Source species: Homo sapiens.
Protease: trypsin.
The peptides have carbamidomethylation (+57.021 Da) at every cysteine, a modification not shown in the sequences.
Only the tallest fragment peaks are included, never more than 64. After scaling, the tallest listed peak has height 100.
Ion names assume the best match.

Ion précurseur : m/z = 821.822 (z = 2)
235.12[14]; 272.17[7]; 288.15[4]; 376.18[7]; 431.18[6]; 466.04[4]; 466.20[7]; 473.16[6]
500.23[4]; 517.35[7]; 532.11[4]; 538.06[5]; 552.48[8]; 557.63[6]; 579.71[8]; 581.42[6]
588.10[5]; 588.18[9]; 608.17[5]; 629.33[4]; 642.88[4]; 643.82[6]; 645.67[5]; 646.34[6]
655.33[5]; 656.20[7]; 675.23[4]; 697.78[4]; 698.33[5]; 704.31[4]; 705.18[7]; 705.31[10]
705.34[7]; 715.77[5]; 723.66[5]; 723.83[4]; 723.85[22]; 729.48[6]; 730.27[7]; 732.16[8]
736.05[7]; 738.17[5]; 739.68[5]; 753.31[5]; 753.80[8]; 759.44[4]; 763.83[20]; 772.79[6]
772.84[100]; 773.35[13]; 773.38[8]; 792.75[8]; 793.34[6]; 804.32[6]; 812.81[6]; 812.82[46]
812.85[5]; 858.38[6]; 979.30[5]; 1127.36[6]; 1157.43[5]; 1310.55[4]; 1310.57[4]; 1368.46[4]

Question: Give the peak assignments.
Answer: y(5)+ 646.34 | b(2)+ 235.12 | b(5)+ 588.18 | b(11)+ 1368.46 | y(11)-H3PO4+ 1310.55 | y(12)-H3PO4++ 704.31 | b(8)-H2O+ 979.30 | b(10)-H3PO4+ 1157.43 | precursor-H3PO4++ 772.84 | precursor-H2O++ 812.82 | int(EELQ) 500.23

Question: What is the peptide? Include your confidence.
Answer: HPAS(ph)DS(ph)EIEELQK
Match probability: 0.99

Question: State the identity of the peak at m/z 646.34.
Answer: That's y(5)+ at m/z 646.34, in other words the last 5 residues (EELQK), charge 1+.

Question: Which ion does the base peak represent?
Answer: That peak, m/z 772.84, is precursor-H3PO4++: the whole peptide after loss of phosphoric acid.

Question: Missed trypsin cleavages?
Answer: No missed sites.

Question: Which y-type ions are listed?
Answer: y5.